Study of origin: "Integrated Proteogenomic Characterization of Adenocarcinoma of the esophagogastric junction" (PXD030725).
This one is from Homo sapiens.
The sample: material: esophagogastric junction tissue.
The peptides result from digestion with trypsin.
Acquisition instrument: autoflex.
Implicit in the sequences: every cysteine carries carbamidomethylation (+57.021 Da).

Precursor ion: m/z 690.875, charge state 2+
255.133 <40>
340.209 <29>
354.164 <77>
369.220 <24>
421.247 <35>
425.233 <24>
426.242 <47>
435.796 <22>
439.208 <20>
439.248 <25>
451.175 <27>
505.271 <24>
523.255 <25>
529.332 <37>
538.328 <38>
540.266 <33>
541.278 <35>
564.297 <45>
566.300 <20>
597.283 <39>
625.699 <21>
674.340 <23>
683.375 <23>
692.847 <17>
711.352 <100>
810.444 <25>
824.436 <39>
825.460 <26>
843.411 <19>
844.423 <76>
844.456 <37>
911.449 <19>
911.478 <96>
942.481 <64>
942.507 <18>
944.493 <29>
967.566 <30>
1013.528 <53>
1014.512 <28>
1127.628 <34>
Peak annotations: y5 = 597.283, y7 +VF = 843.411, y8 +V = 942.481, y9 +A = 1013.528, b2 +[+26.0157]-DL = 255.133, b4 +LA = 439.248, b5 +V = 538.328, b4-H2O = 421.247
Sequence: [+26.0157]-DLLAVVFYGTEK (prob. 35%); another sequence or form (prob. 65%)
Measured neutral mass: 1379.735 Da